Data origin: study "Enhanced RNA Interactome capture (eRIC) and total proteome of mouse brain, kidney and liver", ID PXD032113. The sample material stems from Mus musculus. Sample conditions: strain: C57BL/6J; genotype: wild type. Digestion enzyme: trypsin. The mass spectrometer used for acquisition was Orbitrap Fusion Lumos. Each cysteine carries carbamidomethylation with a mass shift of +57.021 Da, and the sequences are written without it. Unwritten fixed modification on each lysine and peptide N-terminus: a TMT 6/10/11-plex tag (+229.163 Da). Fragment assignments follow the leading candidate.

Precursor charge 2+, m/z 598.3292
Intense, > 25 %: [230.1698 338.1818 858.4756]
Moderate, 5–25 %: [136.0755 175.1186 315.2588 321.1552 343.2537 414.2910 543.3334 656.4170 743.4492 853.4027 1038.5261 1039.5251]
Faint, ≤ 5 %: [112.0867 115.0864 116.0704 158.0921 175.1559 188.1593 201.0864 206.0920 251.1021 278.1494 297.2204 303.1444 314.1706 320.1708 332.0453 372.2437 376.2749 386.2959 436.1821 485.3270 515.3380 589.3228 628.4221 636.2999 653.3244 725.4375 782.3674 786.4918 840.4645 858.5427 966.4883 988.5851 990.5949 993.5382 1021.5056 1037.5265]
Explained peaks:
175.1186  y1
338.1818  y2
653.3244  y5
782.3674  y6
853.4027  y7
343.2537  b1
414.2910  b2
543.3334  b3
656.4170  b4
743.4492  b5
858.4756  b6
158.0921  y1-NH3
320.1708  y2-H2O
321.1552  y2-NH3
436.1821  y3-NH3
636.2999  y5-NH3
725.4375  b5-H2O
840.4645  b6-H2O
315.2588  a1
386.2959  a2
515.3380  a3
628.4221  a4
589.3228  precursor-H2O(2+)
201.0864  internal-AE
314.1706  internal-AEL
112.0867  immonium R-NH3
136.0755  immonium Y
230.1698  whole tag
Interpretation: LAELSDYR
Confidence: 0.99
PTMs: only the fixed ones
Formula: C50[13C]4H87N12[15N]O17
Error: -0.7 ppm
Matched intensity: 81%
Bond coverage: 7 of 7
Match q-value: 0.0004
Precursor neutral mass: 1194.644 Da